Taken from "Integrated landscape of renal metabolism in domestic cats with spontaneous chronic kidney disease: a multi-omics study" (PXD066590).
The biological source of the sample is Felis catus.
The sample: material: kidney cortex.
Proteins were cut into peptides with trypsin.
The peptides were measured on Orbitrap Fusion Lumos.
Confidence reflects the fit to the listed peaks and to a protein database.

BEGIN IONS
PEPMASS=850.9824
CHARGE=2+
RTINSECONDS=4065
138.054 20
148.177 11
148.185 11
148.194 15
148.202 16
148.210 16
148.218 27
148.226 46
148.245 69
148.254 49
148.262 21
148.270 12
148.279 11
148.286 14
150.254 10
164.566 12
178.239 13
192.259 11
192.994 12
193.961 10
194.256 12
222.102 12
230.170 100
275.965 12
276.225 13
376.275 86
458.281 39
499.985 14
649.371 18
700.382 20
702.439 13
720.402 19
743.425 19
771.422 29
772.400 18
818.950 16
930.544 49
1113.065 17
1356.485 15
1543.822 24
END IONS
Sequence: (+229.16)-LDQGGAPLAGTN(+0.98)K(+229.16), highly likely, 95%
Mods: a TMT 6/10/11-plex tag on the N-terminus, deamidation on N12 and a TMT 6/10/11-plex tag on K13
Formula: C68[13C]8H127N17[15N]2O24
Theoretical neutral mass: 1699.9510 Da
Intensity explained: 40%
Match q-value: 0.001
Residues the ladder does not order: L1-D2, Q3-G5, P7-L8, G10-N12
Matched peaks:
376.275 y1 +K(+229.16)
649.371 y4 +GTN(+0.98)
720.402 y5 +A
930.544 y7 +PL
458.281 b2 +(+229.16)-LD
700.382 b5 +QGG
771.422 b6 +A
743.425 a6
230.170 tag ion